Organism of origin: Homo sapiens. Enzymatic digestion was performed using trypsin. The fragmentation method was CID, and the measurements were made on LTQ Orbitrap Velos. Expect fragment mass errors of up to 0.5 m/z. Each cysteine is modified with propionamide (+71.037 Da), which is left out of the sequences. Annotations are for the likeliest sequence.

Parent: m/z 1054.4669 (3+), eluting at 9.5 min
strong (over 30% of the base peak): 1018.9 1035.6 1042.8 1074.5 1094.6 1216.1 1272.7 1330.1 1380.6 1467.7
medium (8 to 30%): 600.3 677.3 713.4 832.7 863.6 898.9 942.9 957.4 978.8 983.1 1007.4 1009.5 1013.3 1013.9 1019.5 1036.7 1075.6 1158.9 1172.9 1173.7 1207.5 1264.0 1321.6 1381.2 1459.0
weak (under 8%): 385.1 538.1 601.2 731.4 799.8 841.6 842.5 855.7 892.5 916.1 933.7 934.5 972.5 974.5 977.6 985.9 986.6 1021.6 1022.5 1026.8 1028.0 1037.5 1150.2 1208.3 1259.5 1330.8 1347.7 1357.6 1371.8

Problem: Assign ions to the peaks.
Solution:
| m/z | ion |
|---|---|
| 677.3 | y5 |
| 863.6 | y7 |
| 977.6 | y8 |
| 1074.5 | y9 |
| 1347.7 | y11 |
| 799.8 | y13^2+ |
| 892.5 | y15^2+ |
| 942.9 | y16^2+ |
| 1007.4 | y17^2+ |
| 1094.6 | y18^2+ |
| 1158.9 | y19^2+ |
| 1216.1 | y20^2+ |
| 1272.7 | y21^2+ |
| 1380.6 | y23^2+ |
| 1467.7 | y24^2+ |
| 978.8 | y24^3+ |
| 731.4 | b6 |
| 974.5 | b8 |
| 1371.8 | y23-H2O^2+ |
| 600.3 | b5-H2O |
| 713.4 | b6-H2O |
| 957.4 | b8-NH3 |
| 1259.5 | b10-H2O |
| 898.9 | b15-H2O^2+ |
| 985.9 | b16-H2O^2+ |
| 1035.6 | b17-H2O^2+ |
| 1330.1 | y22^2+ or b22^2+ |
| 1075.6 | y9 iso1 |

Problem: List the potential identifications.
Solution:
#1 QVCTDINECETGQHNCVPNSVCINTR (confidence 99%)

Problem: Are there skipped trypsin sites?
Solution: Count: 0.

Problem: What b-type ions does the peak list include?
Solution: b6 and b8.

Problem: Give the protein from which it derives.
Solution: Cartilage oligomeric matrix protein (COMP, P49747), residues 176 to 201.